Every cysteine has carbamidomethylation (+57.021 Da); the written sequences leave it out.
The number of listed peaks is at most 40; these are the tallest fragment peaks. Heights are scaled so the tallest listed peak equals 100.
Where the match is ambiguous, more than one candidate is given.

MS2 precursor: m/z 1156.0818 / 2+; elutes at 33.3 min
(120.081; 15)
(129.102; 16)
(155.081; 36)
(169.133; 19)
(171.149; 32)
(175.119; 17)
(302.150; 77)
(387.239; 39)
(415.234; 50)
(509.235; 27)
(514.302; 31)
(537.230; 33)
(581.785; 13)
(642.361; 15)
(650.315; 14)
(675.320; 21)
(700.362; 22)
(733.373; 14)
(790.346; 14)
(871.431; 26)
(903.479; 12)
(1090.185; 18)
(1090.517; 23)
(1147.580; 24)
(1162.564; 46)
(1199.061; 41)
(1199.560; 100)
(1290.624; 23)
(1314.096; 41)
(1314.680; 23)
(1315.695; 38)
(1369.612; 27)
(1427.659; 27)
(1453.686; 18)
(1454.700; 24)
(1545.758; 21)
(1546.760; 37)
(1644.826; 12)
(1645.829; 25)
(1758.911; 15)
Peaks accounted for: 733.37 y6, 903.48 y8, 1315.70 y12, 1546.76 y14, 1645.83 y15, 1758.91 y16, 129.10 y1-H2O, 871.43 y16-NH3^2, 1162.56 b12-H2O, 1147.58 p-NH3^2
Peptide call: QGNGPVLVCAPSN[Deamidated]IAVDQLTEK 0.80; alternatively something else 0.20
Neutral mass: 2310.149 Da

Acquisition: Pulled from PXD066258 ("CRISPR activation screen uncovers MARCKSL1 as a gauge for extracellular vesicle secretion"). Species of origin: Homo sapiens. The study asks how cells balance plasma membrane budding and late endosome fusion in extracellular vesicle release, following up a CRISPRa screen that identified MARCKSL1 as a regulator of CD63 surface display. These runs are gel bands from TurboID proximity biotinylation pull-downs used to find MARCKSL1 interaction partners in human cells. The proteins were cleaved with trypsin. Fragmentation = HCD.